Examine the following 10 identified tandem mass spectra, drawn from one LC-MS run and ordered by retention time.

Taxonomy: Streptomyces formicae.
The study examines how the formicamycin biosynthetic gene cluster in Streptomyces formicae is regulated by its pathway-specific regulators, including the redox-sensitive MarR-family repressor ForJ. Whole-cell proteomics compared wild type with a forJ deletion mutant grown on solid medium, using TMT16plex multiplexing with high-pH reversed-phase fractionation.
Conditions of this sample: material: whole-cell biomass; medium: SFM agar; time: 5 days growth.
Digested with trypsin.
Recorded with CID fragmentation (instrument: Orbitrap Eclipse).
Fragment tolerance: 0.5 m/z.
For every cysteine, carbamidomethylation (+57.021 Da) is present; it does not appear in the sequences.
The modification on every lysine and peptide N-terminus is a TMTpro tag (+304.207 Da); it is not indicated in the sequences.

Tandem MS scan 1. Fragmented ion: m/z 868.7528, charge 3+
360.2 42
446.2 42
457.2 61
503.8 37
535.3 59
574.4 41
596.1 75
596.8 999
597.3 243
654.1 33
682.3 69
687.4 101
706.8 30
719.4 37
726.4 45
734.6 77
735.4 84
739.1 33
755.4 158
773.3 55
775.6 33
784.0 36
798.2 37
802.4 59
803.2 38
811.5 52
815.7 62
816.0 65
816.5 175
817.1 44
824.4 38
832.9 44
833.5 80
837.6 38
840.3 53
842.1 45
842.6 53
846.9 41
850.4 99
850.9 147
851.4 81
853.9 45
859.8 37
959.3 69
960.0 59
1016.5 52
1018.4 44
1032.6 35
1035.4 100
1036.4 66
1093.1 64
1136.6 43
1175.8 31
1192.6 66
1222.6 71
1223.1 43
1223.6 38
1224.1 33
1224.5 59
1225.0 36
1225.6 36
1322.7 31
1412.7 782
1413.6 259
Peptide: DDSLRDADPGAANEADLAEQAR
Probability correct: 90%
Mods: only the fixed ones; Chemical formula: C99[13C]7H171N31[15N]2O43; Precursor mass error: -0.7 ppm; Share of listed intensity explained: 49%; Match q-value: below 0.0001; From protein: DUF5709 domain-containing protein (KY5_5279c, A0A291QFK0)
Peak labels: 503.8: b6 2+, 535.3: b2, 574.4: y5, 596.8: b8 2+, 687.4: y6, 706.8: y14 2+, 735.4: b4, 755.4: y15-H2O 2+, 802.4: y7, 1035.4: y20 2+, 1093.1: y21 2+, 1192.6: b8, 1412.7: y14, 1413.6: y14 iso1

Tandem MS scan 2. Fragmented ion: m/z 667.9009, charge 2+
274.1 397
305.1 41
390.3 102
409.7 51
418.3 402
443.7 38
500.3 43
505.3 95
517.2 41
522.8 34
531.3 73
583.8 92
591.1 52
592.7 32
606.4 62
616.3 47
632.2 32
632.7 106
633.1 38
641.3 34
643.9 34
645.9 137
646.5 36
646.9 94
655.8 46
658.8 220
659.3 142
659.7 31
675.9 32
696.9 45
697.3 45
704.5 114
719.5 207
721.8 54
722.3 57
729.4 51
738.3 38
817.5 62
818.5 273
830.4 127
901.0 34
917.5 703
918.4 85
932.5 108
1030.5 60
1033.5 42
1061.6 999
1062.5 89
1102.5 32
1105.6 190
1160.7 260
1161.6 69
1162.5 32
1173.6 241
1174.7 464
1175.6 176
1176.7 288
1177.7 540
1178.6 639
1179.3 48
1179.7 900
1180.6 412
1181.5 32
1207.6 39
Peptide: ISTLVNEVR
Probability correct: 99%
Mods: only the fixed ones; Chemical formula: C52[13C]7H104N14[15N]2O18; Precursor mass error: -1.3 ppm; Share of listed intensity explained: 44%; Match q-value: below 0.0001; From protein: 2',3'-cyclic-nucleotide 2'-phosphodiesterase (KY5_1974, A0A291Q5V7)
Peak labels: 274.1: y2, 390.3: a1, 418.3: b1, 500.3: y4-NH3, 505.3: b2, 517.2: y4, 606.4: b3, 616.3: y5, 658.8: prec-H2O 2+, 719.5: b4, 729.4: y6, 818.5: b5, 830.4: y7, 917.5: y8, 918.4: y8 iso1, 932.5: b6, 1033.5: a7, 1061.6: b7, 1062.5: b7 iso1, 1160.7: b8, 1161.6: b8 iso1

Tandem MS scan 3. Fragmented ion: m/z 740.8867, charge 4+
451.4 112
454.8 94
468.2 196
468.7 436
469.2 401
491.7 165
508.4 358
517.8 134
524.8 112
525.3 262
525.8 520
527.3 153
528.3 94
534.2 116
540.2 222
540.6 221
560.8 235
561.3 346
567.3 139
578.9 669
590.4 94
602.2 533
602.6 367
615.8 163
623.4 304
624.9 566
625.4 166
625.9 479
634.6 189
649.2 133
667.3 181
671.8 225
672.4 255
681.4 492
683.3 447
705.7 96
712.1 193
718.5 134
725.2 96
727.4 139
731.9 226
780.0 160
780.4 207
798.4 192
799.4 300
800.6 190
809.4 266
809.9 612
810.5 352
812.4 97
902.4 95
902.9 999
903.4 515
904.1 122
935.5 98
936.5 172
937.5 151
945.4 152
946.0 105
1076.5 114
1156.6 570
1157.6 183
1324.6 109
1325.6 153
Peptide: YDAASTSADKWPSYWDGK
Probability correct: 99%
Mods: only the fixed ones; Chemical formula: C117[13C]21H201N25[15N]6O40; Precursor mass error: +0.1 ppm; Share of listed intensity explained: 29%; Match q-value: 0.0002; From protein: Cytochrome (KY5_7053c, A0A291QK38)
Peak labels: 451.4: y1, 468.2: b1, 508.4: y2, 578.9: y7 2+, 623.4: y3, 809.4: y4, 809.9: b10 2+, 812.4: b5, 902.9: b11 2+, 945.4: y10 2+, 1076.5: b14 2+, 1156.6: y7, 1157.6: y7 iso1, 1325.6: y8-NH3

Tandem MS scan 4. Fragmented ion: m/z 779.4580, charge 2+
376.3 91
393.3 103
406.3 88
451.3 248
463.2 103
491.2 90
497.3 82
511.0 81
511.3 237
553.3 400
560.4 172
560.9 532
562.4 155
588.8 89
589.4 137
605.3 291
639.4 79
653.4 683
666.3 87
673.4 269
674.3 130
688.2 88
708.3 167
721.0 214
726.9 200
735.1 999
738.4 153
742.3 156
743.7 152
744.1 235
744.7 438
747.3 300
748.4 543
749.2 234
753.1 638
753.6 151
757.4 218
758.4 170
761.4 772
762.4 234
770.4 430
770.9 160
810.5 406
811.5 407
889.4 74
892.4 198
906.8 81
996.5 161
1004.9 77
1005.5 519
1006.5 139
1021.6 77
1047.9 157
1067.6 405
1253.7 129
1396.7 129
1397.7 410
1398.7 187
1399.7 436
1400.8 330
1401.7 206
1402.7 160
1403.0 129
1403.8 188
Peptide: WATTQLPPLAR
Probability correct: 90%
Mods: only the fixed ones; Chemical formula: C66[13C]7H117N17[15N]2O18; Precursor mass error: +1.0 ppm; Share of listed intensity explained: 17%; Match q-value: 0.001; From protein: Beta-ketoacyl-[acyl-carrier-protein] synthase III (fabH, A0A291QJE7)
Peak labels: 463.2: a1, 491.2: b1, 553.3: y5, 562.4: b2, 666.3: y6, 770.4: prec-H2O 2+, 892.4: b5, 996.5: y9, 1005.5: b6, 1006.5: b6 iso1, 1067.6: y10

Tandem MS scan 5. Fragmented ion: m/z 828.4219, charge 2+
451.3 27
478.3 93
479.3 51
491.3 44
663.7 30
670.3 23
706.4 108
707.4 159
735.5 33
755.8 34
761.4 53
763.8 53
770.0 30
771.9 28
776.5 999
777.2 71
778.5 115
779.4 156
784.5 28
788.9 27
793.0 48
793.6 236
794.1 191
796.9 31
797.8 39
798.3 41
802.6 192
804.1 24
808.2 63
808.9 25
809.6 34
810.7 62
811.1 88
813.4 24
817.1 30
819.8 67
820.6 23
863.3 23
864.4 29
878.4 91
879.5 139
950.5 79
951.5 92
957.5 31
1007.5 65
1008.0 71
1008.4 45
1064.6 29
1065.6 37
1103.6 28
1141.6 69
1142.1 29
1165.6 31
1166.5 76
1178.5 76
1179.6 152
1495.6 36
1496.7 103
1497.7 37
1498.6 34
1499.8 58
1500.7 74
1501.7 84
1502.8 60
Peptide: WTADGDLDFVGR
Probability correct: 90%
Mods: only the fixed ones; Chemical formula: C68[13C]7H111N17[15N]2O23; Precursor mass error: +1.0 ppm; Share of listed intensity explained: 13%; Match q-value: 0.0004; From protein: Siderophore biosynthesis non-ribosomal peptide synthetase modules, Bacillibactin synthetase component F (KY5_0911, A0A291Q2I1)
Peak labels: 478.3: y4, 491.3: b1, 706.4: y6, 778.5: b4, 878.4: y8, 950.5: b6, 1064.6: y10, 1165.6: y11, 1178.5: b8

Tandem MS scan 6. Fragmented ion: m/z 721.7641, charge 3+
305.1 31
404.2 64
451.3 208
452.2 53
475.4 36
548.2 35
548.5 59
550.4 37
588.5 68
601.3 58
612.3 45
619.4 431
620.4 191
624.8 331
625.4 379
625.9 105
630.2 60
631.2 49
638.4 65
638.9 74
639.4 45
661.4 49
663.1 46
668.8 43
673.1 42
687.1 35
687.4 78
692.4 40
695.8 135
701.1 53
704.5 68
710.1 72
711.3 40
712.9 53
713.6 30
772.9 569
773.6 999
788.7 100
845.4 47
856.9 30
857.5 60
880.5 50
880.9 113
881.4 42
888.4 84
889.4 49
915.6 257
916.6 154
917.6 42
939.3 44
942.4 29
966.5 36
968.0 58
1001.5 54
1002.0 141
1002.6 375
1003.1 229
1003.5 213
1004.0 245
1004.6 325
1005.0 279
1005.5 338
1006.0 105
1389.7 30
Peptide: VALVIDFGRPGDAPK
Probability correct: 99%
Mods: only the fixed ones; Chemical formula: C87[13C]14H165N21[15N]4O26; Precursor mass error: -0.2 ppm; Share of listed intensity explained: 36%; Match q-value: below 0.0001; From protein: Secreted protein (KY5_2394, A0A291Q731)
Peak labels: 404.2: b1, 451.3: y1, 452.2: y1 iso1, 475.4: b2, 548.5: y2, 588.5: b3, 619.4: y3, 620.4: y3 iso1, 624.8: y9 2+, 638.4: b9 2+, 687.1: b10 2+, 687.4: b4, 772.9: b12 2+, 788.7: y12 2+, 856.9: b14 2+, 880.9: y14 2+, 888.4: y6, 889.4: y6 iso1, 915.6: b6, 916.6: b6 iso1

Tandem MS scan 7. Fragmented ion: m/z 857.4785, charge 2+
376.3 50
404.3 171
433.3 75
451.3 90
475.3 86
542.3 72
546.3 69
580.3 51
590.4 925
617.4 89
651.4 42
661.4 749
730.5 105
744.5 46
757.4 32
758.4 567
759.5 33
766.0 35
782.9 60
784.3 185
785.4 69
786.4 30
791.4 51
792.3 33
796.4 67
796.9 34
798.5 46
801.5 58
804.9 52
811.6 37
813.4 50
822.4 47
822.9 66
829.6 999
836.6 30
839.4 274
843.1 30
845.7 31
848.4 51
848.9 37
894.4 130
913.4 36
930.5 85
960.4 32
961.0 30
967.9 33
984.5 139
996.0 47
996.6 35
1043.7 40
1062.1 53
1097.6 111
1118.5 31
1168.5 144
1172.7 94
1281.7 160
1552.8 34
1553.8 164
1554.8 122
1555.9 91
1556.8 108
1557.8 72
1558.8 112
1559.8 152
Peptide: QLAIAELEYFGR
Probability correct: 99%
Mods: only the fixed ones; Chemical formula: C73[13C]7H125N17[15N]2O22; Precursor mass error: +0.1 ppm; Share of listed intensity explained: 20%; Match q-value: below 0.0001; From protein: Zinc ribbon domain-containing protein (KY5_5450c, A0A291QFY0)
Peak labels: 433.3: b1, 542.3: y4, 546.3: b2, 617.4: b3, 730.5: b4, 784.3: y6, 785.4: y6 iso1, 801.5: b5, 913.4: y7, 930.5: b6, 984.5: y8, 1043.7: b7, 1097.6: y9, 1168.5: y10, 1172.7: b8, 1281.7: y11

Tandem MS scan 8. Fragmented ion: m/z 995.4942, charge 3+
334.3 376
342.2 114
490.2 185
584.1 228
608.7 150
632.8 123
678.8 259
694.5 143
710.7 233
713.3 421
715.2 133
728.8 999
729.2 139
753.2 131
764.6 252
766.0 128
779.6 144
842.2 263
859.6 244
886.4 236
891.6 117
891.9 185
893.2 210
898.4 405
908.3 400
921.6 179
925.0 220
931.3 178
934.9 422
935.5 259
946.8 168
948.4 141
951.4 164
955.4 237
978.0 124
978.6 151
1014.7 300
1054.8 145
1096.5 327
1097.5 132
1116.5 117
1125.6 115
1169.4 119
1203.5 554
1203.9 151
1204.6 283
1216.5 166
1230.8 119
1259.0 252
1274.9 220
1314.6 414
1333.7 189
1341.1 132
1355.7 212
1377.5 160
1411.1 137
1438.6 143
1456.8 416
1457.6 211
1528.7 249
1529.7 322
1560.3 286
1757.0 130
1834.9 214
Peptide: EGDEYVVAFDVPGVSADAIDIDVER
Probability correct: 90%
Mods: only the fixed ones; Chemical formula: C125[13C]7H203N29[15N]2O47; Precursor mass error: -0.5 ppm; Share of listed intensity explained: 35%; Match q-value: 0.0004; From protein: Putative heat shock protein (KY5_7554, A0A291QLZ7)
Peak labels: 728.8: y14 2+, 859.6: y7, 891.9: b14 2+, 898.4: b5, 934.9: b15 2+, 1096.5: b7, 1097.5: b7 iso1, 1116.5: y10, 1125.6: y21 2+, 1203.5: y11, 1314.6: b9, 1341.1: b23 2+, 1438.6: y14-H2O, 1456.8: y14, 1457.6: y14 iso1, 1528.7: b11

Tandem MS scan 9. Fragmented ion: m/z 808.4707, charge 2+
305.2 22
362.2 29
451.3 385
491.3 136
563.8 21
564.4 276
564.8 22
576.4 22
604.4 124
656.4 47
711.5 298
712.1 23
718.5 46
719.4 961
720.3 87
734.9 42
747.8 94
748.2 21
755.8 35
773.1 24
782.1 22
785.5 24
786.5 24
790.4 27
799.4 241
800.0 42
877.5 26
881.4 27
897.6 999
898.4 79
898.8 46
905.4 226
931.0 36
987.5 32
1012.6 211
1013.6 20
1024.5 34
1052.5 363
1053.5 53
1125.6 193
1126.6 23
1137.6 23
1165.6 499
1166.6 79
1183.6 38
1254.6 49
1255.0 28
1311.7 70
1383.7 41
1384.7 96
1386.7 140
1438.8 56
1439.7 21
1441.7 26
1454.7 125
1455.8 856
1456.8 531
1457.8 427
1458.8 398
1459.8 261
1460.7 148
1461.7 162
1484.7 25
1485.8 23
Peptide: GELDWFLK
Probability correct: 99%
Mods: only the fixed ones; Chemical formula: C65[13C]14H120N12[15N]4O19; Precursor mass error: +0.1 ppm; Share of listed intensity explained: 57%; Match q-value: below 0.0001; From protein: Uncharacterized protein (KY5_2769c, A0A291Q8H1)
Peak labels: 362.2: b1, 451.3: y1, 491.3: b2, 564.4: y2, 576.4: a3, 604.4: b3, 711.5: y3, 719.4: b4, 720.3: b4 iso1, 799.4: prec-H2O 2+, 877.5: a5, 897.6: y4, 898.4: y4 iso1, 905.4: b5, 1012.6: y5, 1013.6: y5 iso1, 1024.5: a6, 1052.5: b6, 1053.5: b6 iso1, 1125.6: y6, 1126.6: y6 iso1, 1137.6: a7, 1165.6: b7, 1166.6: b7 iso1, 1254.6: y7

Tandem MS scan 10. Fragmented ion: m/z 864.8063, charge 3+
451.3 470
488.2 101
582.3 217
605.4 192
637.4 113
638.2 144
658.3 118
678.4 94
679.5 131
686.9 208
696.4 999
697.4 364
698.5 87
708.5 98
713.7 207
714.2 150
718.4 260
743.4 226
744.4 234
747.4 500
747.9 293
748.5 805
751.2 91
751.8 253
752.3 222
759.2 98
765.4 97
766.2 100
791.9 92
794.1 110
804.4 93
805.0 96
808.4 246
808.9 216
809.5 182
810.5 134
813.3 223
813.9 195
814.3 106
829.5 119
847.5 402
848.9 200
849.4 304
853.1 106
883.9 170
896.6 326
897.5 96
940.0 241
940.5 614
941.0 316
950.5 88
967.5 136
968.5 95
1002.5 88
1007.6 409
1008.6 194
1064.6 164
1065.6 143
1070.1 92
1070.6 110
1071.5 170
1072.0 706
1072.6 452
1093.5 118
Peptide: VETIIFGPADFMASINMK
Probability correct: 99%
Mods: only the fixed ones; Chemical formula: C106[13C]14H192N22[15N]4O32S2; Precursor mass error: -0.7 ppm; Share of listed intensity explained: 40%; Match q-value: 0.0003
Peak labels: 451.3: y1, 582.3: y2, 678.4: y3-H2O, 696.4: y3, 697.4: y3 iso1, 747.4: b4, 747.9: b11 2+, 765.4: y11 2+, 809.5: y4, 849.4: b13 2+, 896.6: y5, 897.5: y5 iso1, 950.5: y6-NH3, 967.5: y6, 968.5: y6 iso1, 1007.6: b6, 1008.6: b6 iso1, 1064.6: b7, 1072.0: b17 2+